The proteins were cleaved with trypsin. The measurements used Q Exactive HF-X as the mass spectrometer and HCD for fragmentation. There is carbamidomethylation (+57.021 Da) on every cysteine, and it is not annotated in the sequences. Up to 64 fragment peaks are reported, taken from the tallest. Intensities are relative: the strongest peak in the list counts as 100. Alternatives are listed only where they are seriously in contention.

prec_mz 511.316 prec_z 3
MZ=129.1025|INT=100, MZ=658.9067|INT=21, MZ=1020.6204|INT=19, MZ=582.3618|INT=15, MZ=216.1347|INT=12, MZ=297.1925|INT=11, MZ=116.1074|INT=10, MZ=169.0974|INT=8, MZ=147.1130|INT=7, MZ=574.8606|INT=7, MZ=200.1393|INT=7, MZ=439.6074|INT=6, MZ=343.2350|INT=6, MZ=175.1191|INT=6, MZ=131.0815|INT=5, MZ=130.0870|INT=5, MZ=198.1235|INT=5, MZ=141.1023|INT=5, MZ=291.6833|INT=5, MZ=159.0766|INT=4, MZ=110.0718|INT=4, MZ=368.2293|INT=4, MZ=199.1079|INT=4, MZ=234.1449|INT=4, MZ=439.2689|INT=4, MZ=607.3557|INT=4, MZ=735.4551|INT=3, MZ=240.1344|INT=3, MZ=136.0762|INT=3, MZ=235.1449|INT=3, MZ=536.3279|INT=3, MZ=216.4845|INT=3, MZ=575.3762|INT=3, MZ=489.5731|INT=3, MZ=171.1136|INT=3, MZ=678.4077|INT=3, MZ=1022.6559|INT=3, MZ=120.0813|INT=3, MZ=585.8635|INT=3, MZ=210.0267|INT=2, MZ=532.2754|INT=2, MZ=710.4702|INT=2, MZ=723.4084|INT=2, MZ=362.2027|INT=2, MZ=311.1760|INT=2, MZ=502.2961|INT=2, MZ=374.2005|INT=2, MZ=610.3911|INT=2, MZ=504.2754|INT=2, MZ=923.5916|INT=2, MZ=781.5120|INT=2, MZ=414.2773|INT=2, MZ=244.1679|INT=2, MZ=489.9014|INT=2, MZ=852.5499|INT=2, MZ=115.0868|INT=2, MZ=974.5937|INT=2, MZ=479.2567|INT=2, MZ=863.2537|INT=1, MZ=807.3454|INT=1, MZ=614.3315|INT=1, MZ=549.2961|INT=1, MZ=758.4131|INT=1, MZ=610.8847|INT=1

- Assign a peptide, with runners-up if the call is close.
  SKPAKPAAAKPAAPVK (secure)

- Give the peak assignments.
  - 129.1025: y1-H2O
- 658.9067: y14++
- 1020.6204: y11
- 582.3618: y6
- 216.1347: b2
- 297.1925: internal-KPA
- 147.1130: y1
- 574.8606: y12++
- 439.6074: y14+++
- 343.2350: y3
- 130.0870: y1-NH3
- 198.1235: b2-H2O
- 291.6833: y6++
- 368.2293: internal-AKPA
- 199.1079: b2-NH3
- 439.2689: internal-PAAAK
- 240.1344: internal-PAA
- 502.2961: y11-NH3++